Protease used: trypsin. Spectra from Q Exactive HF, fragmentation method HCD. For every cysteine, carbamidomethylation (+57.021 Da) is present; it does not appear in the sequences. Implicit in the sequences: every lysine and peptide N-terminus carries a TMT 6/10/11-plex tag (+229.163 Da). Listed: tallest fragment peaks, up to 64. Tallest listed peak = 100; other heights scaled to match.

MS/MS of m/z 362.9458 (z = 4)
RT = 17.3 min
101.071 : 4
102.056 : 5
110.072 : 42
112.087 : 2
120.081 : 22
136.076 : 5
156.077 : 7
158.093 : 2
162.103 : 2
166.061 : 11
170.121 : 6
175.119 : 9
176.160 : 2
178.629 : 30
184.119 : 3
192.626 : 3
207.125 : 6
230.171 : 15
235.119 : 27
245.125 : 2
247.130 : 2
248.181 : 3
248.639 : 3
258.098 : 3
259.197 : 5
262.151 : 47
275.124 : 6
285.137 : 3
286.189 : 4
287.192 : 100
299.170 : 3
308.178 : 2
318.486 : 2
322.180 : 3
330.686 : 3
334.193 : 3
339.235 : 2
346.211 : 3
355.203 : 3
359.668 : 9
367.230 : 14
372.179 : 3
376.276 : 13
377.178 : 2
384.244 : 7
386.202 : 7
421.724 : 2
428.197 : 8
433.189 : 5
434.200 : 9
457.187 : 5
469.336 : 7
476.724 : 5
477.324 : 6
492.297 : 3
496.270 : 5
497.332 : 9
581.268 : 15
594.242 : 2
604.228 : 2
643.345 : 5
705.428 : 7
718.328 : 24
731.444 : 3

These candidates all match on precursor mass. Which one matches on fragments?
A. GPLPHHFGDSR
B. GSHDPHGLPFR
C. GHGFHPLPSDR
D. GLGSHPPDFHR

Choose A, GPLPHHFGDSR. Per candidate, the matched b and y ions number 13 for A, 2 for B, 3 for C and 2 for D.

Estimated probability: 0.99
Fragment annotation:
287.192	b1+
262.151	y2+
110.072	imm H
235.119	int PH
718.328	y6+
120.081	imm F
581.268	y5+
230.171	cleaved tag
359.668	y6++
497.332	b3+
175.119	y1+
434.200	y4+
428.197	y7++
469.336	a3+
384.244	b2+
275.124	int HH
207.125	int PH-CO
259.197	a1+
457.187	int HFGD
476.724	y8++
731.444	b5+
372.179	int PHH
285.137	int HF
112.087	imm R-NH3
377.178	y3+
158.093	y1-NH3+
245.125	y2-NH3+
247.130	int HH-CO